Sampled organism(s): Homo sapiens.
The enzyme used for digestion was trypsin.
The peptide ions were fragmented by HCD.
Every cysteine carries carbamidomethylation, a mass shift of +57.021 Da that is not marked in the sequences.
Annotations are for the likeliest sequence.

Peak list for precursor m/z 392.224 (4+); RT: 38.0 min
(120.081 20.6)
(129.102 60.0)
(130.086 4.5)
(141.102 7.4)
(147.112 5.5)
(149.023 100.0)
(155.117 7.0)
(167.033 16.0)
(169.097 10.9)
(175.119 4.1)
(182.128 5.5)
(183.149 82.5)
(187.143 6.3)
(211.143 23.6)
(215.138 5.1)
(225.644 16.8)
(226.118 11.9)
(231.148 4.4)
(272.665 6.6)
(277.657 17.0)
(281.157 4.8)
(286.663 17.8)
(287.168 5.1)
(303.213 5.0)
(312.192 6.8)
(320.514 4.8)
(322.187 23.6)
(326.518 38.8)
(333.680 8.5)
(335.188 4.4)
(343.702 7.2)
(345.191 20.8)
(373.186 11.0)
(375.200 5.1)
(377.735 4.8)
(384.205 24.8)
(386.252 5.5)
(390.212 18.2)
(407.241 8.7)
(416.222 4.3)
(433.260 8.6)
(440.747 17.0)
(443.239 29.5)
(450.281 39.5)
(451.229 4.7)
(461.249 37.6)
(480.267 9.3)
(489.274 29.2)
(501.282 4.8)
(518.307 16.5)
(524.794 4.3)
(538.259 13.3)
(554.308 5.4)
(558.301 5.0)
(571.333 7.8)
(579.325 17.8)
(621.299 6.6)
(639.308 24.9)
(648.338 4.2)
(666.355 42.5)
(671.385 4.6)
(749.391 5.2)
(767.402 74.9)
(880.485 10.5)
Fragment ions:
147.112 y1 +K
303.213 y2 +R
450.281 y3 +F
225.644 y3 2+
579.325 y4 +E
666.355 y5 +S
333.680 y5 2+
767.402 y6 +T
384.205 y6 2+
880.485 y7 +I
440.747 y7 2+
489.274 y8 2+ +P
326.518 y8 3+
524.794 y9 2+ +A
390.212 b4
518.307 b5 +K
343.702 b7 2+ +AP
129.102 y1-H2O
130.086 y1-NH3
281.157 y4-H2O 2+
648.338 y5-H2O
749.391 y6-H2O
375.200 y6-H2O 2+
480.267 y8-H2O 2+
169.097 b2-NH3
226.118 b3-NH3
373.186 b4-NH3
501.282 b5-NH3
571.333 b6-H2O
286.663 b6-NH3 2+
335.188 b7-NH3 2+
183.149 internal PI-CO
187.143 internal IT-CO
211.143 internal PI
215.138 internal IT
312.192 internal PIT
120.081 Imm-F
Proposed peptides:
1) KGGFKAPITSEFRK, 0.99
Chemical formula: C72H116N20O19
Matched intensity: 64%
Precursor neutral mass: 1564.867 Da
Order taken from the database: K1-F4